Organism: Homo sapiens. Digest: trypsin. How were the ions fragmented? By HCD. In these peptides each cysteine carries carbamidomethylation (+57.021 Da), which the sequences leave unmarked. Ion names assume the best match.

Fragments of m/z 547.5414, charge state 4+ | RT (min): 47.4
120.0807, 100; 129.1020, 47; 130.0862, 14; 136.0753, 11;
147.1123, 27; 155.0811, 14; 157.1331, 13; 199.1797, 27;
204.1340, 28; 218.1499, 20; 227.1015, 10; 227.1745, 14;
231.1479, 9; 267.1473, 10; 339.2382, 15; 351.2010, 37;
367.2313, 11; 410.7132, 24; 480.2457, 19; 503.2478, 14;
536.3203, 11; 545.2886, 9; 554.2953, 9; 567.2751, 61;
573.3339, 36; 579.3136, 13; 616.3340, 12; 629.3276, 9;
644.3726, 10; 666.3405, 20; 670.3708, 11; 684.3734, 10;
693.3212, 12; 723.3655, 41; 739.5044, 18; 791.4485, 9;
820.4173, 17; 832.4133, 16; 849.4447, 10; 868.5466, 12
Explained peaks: 120.0807 [Imm-F], 567.2751 [y5], 129.1020 [y1-H2O], 723.3655 [y7], 351.2010 [y3], 204.1340 [y2], 147.1123 [y1], 410.7132 [y8++], 666.3405 [y6], 480.2457 [y4], 820.4173 [y8], 832.4133 [b7], 155.0811 [int. PG], 130.0862 [y1-NH3], 536.3203 [int. KIFF], 684.3734 [b11++]
Proposed sequence: KEFQEGLKIFFPGVSEFGK (99%)
Mods: none
Calculated monoisotopic mass: 2186.1412 Da
Precursor mass error: -2.1 ppm
Species: Homo sapiens
Neutral mass: 2186.136 Da